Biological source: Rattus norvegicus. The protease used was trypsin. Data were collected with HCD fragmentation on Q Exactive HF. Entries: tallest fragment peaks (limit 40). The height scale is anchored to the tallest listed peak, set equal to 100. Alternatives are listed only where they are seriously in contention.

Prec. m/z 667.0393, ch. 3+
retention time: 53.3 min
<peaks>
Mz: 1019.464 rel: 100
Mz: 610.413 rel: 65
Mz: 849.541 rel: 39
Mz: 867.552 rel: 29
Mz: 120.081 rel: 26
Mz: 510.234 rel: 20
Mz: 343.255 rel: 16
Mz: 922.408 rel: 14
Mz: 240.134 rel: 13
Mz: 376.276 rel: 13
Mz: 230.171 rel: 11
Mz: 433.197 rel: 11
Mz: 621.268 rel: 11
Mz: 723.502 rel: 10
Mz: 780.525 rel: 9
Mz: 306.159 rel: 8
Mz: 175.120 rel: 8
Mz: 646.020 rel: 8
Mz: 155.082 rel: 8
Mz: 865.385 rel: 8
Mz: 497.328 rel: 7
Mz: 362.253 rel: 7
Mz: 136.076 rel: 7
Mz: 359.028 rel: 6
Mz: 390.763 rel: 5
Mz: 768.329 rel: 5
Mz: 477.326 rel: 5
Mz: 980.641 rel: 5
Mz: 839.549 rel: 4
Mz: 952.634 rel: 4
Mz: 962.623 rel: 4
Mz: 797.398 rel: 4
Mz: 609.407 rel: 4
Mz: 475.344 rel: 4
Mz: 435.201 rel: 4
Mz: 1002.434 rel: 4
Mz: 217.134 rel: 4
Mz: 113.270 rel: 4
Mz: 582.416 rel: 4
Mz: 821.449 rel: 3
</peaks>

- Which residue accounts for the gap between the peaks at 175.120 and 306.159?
  Gap: 131.039 | Match: methionine (M) | Residue mass: 131.040

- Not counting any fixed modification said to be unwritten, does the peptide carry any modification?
  Yes, this peptide carries a TMT 6/10/11-plex tag on the N-terminus.

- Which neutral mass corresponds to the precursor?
  Neutral mass = 3 × (m/z − 1.00728) = 1998.096 Da.

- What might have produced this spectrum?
  [+229.1629]-LPGLIGSIPGPFGEEMR 0.99

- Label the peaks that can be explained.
  Imm-F = 120.081 | internal PG = 155.082 | y1 = 175.120 | intact tag = 230.171 | y2 = 306.159 | b1 = 343.255 | y7^2 = 433.197 | y3 = 435.201 | b3 = 497.328 | y9^2 = 510.234 | a4 = 582.416 | b4 = 610.413 | y5 = 621.268 | b5 = 723.502 | y6 = 768.329 | b6 = 780.525 | b7-H2O = 849.541 | y7 = 865.385 | b7 = 867.552 | y8 = 922.408 | b8-H2O = 962.623 | b8 = 980.641 | y9-NH3 = 1002.434 | y9 = 1019.464

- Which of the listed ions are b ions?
  b1, b3, b4, b5, b6, b7 and b8.

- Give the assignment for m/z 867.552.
  It is b7 at m/z 867.552: the first 7 residues (LPGLIGS), charge 1+.